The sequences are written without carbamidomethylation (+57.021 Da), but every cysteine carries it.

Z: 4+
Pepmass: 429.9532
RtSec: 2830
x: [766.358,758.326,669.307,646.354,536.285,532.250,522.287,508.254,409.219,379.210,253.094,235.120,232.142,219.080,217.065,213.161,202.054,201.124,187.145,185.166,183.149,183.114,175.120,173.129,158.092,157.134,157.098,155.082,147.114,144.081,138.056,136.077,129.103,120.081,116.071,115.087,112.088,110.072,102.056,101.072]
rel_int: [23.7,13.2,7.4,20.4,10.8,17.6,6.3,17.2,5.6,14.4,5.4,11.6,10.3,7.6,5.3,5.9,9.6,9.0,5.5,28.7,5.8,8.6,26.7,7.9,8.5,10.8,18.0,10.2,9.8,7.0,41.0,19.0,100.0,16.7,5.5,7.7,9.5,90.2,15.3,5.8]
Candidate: GVAM[+15.9949]NPIDHPHGGGEGR
ID confidence: high
Modified residues: oxidation on M4; Chemical formula: C70H109N25O24S; Error: +2.3 ppm; Intensity explained: 53%; Bonds covered: 6 of 16; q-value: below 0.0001; Protein's organism: Bordetella bronchiseptica; Measured neutral mass: 1715.784 Da; Order not shown by the fragments: G1-V2, A3-H9, G12-E15
Ions assigned: 175.120: y1; 232.142: y2; 532.250: y6; 669.307: y7; 766.358: y8; 157.098: b2; 158.092: y1-NH3; 129.103: a2; 219.080: internal AM[+15.9949]; 235.120: internal HP; 253.094: internal DH; 102.056: E immonium; 110.072: H immonium; 112.088: R-NH3 immonium

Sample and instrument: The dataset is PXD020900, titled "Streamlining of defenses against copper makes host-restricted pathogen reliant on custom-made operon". Sample origin: Bordetella bronchiseptica. Digestion of the proteins employed trypsin. Acquisition instrument: Q Exactive.